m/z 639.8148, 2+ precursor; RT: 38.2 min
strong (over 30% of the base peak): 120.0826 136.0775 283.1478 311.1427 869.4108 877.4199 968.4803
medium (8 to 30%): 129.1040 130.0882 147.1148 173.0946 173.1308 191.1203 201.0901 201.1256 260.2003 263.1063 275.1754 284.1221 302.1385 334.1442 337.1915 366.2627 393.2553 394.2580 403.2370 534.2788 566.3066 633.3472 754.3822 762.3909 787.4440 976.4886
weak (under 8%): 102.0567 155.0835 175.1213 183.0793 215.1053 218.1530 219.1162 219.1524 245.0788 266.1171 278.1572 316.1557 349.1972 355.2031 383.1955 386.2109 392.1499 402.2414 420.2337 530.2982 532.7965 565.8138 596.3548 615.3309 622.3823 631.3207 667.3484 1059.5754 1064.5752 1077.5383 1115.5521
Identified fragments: 147.1148 y1 | 218.1530 y2 | 275.1754 y3 | 403.2370 y4 | 566.3066 y5 | 667.3484 y6 | 754.3822 y7 | 869.4108 y8 | 968.4803 y9 | 1115.5521 y10 | 311.1427 b2 | 129.1040 y1-H2O | 130.0882 y1-NH3 | 201.1256 y2-NH3 | 386.2109 y4-NH3 | 283.1478 a2 | 215.1053 internal VD | 302.1385 internal VDS | 120.0826 F immonium | 136.0775 Y immonium
Peptide matches: {"YFVDSTYQGAK": 0.99}
Modifications: none | Elemental formula: C59H83N13O19 | Theoretical neutral mass: 1277.5928 Da | Precursor mass error: +17.4 ppm | Backbone bonds with an ion: 10 of 10 | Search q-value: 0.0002

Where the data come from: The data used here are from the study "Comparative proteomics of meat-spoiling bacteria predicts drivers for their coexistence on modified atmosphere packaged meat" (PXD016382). Conditions of this sample: material: bacterial cells; medium: meat simulation medium; time: exponential growth phase. Digestion of the proteins employed trypsin. Measured on Q Exactive HF-X (HCD).